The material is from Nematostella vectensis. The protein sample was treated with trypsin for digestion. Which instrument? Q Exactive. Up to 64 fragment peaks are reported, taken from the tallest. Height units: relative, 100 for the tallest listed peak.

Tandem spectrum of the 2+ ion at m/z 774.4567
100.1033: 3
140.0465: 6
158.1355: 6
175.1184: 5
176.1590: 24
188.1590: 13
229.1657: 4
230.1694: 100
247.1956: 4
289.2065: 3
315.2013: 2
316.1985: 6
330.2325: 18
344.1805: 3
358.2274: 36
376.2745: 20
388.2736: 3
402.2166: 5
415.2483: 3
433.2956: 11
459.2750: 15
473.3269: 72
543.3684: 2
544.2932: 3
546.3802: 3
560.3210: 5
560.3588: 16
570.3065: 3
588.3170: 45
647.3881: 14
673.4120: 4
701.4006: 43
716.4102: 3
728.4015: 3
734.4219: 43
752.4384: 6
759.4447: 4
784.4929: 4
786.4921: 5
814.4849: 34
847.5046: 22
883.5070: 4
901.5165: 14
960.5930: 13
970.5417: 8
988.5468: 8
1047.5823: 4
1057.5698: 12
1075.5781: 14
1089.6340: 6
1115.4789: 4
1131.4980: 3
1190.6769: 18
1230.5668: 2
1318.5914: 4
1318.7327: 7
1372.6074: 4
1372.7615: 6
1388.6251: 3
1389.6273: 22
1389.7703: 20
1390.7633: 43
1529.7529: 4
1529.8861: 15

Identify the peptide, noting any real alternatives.
(+229.16)-QTELISSSPK(+229.16)
Est. probability: 0.99
Alternative assignments: none

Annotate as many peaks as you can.
intact tag = 230.1694, a1 = 330.2325, TEL internal = 344.1805, b1 = 358.2274, y1 = 376.2745, y6-H2O 2+ = 415.2483, b2 = 459.2750, y2 = 473.3269, a3 = 560.3210, y3 = 560.3588, b3-H2O = 570.3065, b3 = 588.3170, y4 = 647.3881, b4 = 701.4006, y5-H2O = 716.4102, y5 = 734.4219, a5 = 786.4921, b5 = 814.4849, y6 = 847.5046, b6-H2O = 883.5070, b6 = 901.5165, y7 = 960.5930, b7-H2O = 970.5417, b7 = 988.5468, a8 = 1047.5823, b8-H2O = 1057.5698, b8 = 1075.5781, y8 = 1089.6340, y9 = 1190.6769

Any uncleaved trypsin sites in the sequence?
No missed sites.